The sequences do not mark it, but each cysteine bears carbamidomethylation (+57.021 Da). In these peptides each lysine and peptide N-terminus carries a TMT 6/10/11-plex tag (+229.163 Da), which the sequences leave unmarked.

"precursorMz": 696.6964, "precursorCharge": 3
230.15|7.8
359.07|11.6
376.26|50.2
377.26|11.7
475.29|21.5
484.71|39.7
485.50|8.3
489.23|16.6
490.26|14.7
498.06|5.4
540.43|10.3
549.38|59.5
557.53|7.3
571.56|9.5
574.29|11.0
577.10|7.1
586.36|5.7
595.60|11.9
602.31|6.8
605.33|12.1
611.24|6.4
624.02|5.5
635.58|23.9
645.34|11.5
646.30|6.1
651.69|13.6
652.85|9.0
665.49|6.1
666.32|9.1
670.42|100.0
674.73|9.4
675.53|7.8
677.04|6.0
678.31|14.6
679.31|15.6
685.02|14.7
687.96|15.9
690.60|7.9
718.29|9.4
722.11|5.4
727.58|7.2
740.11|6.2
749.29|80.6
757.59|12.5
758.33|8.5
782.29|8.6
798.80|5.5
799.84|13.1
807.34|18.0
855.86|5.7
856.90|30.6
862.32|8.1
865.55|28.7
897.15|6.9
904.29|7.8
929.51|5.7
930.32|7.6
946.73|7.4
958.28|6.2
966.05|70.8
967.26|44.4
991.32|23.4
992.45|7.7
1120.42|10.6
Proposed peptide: EMSGDLEEGMLAVVK and a sodium ion in place of a proton (+21.982 Da), position not fixed by the fragments
Match confidence: very likely, 90%
Protein's organism: Homo sapiens
Fragment assignments: 376.26 y1; 377.26 y1 iso1; 475.29 y2; 540.43 y8-H2O^2; 549.38 y8^2; 574.29 y3; 645.34 y4; 646.30 y4 iso1; 670.42 y10^2; 749.29 b5; 758.33 b12^2 or y5; 799.84 y13^2; 807.34 b13^2; 856.90 b14^2; 862.32 b6; 865.55 y14^2; 929.51 y7-NH3; 991.32 b7; 992.45 b7 iso1

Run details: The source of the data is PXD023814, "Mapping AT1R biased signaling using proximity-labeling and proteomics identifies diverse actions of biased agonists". The biological source of the sample is Homo sapiens. The study maps proteins near the angiotensin II type 1 receptor (AT1R) after stimulation with six ligands of different bias (full agonist, partial agonist, G protein-biased and beta-arrestin-biased agonists) at 90 s, 10 min and 60 min, using APEX peroxidase proximity labeling in receptor-overexpressing cells. Biotinylated proteins were enriched and quantified by multiplexed TMT proteomics, with four independent experiments per time point. Sample conditions: material: cells (streptavidin-enriched proximity-labeled proteins); genotype: doxycycline-inducible AT1R-APEX overexpression; extract: biotin-streptavidin enrichment; method: TMT multiplexed labeling, Orbitrap. Digestion protease: trypsin. Dissociation method: CID. Fragment tolerance: 0.5 m/z.